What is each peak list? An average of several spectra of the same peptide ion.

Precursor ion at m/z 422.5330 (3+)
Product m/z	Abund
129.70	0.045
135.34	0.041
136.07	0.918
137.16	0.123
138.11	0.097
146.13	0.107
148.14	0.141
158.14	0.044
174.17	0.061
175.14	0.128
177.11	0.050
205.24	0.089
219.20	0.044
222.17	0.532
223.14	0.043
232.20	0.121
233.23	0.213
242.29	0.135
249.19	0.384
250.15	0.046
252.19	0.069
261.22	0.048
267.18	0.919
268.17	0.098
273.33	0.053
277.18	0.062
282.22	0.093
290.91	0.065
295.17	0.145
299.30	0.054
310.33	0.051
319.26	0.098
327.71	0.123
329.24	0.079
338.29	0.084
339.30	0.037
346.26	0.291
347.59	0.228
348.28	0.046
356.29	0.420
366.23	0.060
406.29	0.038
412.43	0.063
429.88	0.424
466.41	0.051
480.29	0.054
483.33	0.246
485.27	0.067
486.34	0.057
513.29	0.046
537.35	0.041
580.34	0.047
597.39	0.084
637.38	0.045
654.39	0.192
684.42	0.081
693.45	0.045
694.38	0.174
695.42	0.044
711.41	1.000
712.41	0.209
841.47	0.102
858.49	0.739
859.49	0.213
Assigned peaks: 175.14 = y1 +R, 232.20 = y2 +G, 346.26 = y3 +N, 483.33 = y4 +H, 242.29 = y4^2, 597.39 = y5 +N, 299.30 = y5^2, 654.39 = y6 +G, 327.71 = y6^2, 711.41 = y7 +G, 356.29 = y7^2, 858.49 = y8 +F, 429.88 = y8^2, 295.17 = b2 +MY, 148.14 = b2^2, 158.14 = y1-NH3, 329.24 = y3-NH3, 580.34 = y5-NH3, 637.38 = y6-NH3, 694.38 = y7-NH3, 841.47 = y8-NH3, 277.18 = b2-H2O, 267.18 = a2, 136.07 = imm Y, 695.42 = y7-NH3+i, 712.41 = y7+i, 859.49 = y8+i
Rank 1: MYIFGGNHNGR
Estimated confidence: confident, 99%
Chemical formula: C55H80N18O15S
Cleavages seen: 9 of 10
Stretches of unproven order: M1-Y2

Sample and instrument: Species of origin: Zea mays. Peptides were fragmented with HCD. Fragments were measured at unit resolution, so match them within 0.5 m/z.